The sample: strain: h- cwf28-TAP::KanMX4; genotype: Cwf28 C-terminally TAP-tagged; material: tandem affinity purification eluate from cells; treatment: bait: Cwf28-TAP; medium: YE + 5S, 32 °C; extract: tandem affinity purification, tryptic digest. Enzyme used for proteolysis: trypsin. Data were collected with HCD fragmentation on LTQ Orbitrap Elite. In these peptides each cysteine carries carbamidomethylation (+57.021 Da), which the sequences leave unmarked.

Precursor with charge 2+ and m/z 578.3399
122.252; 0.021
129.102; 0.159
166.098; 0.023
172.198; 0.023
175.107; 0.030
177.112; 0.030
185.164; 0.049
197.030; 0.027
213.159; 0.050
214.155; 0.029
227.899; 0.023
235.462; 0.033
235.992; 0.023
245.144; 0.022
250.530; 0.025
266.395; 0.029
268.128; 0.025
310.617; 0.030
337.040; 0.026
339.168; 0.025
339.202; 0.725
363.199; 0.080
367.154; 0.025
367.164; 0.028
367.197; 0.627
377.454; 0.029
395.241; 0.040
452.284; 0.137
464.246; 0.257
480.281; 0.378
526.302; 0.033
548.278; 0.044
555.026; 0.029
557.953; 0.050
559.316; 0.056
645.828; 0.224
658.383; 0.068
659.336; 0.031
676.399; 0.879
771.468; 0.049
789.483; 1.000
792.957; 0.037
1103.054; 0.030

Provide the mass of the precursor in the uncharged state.
1154.665 Da, calculated as (m/z − 1.00728) × 2.

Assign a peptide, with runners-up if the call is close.
[Gln->pyro-Glu]-QVGVIVLTTSR - firm, 99%

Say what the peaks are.
int VI-CO (185.164) | int VI (213.159) | b3 (268.128) | a4 (339.202) | y3 (363.199) | b4 (367.197) | y7(2+) (395.241) | a5 (452.284) | y4 (464.246) | b5 (480.281) | y5-H2O (559.316) | y6-H2O (658.383) | y6 (676.399) | y7-H2O (771.468) | y7 (789.483)